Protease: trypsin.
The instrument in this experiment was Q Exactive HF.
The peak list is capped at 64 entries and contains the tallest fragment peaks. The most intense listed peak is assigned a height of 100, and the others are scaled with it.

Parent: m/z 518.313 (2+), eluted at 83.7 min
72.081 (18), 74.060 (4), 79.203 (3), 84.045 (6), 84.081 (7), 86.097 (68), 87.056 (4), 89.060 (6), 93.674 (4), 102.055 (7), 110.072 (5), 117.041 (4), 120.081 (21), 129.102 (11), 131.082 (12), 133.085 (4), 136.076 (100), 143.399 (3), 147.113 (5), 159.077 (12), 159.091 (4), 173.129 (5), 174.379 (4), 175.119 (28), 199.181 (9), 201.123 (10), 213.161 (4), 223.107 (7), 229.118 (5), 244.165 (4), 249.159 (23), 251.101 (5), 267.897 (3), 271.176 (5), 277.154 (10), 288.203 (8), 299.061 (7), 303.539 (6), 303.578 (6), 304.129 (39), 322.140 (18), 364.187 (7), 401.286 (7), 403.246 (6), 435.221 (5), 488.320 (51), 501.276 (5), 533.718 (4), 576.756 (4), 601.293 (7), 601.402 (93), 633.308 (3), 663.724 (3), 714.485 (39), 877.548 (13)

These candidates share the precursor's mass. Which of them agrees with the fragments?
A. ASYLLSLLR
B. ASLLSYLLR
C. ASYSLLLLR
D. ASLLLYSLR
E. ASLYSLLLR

The answer is A.

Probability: 99%
Peaks accounted for: imm. L/I 86.097, a2 131.082, imm. Y 136.076, b2 159.077, LS-CO internal 173.129, y1 175.119, LS internal 201.123, SY-CO internal 223.107, YL-CO internal 249.159, SY internal 251.101, y2-NH3 271.176, YL internal 277.154, y2 288.203, b3-H2O 304.129, b3 322.140, SYL internal 364.187, y3 401.286, b4 435.221, y4 488.320, y5 601.402, y6 714.485, y7 877.548